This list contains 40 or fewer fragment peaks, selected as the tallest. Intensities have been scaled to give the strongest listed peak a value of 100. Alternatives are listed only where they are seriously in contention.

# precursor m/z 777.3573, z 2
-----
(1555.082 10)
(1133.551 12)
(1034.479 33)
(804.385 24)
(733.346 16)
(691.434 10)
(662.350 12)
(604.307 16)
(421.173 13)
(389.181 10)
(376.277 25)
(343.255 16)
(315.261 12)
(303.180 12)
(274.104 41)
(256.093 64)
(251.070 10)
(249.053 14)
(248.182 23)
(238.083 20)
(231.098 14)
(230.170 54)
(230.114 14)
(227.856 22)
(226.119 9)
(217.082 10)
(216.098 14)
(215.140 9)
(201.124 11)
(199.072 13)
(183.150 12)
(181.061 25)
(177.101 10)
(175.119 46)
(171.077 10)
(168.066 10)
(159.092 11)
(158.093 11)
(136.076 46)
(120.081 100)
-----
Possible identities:
- [Acetyl]-SSGFVTEAEATEQR [0.99]
Formula: C64H100N18O27
Explained intensity: 52%
Backbone bonds with an ion: 9 of 13
Measured neutral mass: 1552.700 Da
Stretches of unproven order: S1-S2, T6-E7, A10-E12
Explained peaks: 120.081 [Imm-F] | 256.093 [b3-H2O] | 175.119 [y1] | 274.104 [b3] | 1034.479 [y9] | 804.385 [y7] | 604.307 [y5] | 733.346 [y6] | 231.098 [int(TE)] | 421.173 [b4] | 199.072 [b2-H2O] | 1133.551 [y10] | 303.180 [y2] | 201.124 [int(VT)] | 158.093 [y1-NH3] | 217.082 [b2]

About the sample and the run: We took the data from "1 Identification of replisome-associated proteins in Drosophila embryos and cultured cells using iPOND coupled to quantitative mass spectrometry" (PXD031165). The analysed material came from Drosophila melanogaster. The sample: extract: iPOND streptavidin pull-down of EdU-labelled nascent chromatin; multiplexed conditions: EdU pulse and thymidine chase replicates. Proteolysis: trypsin. Fragmentation = HCD.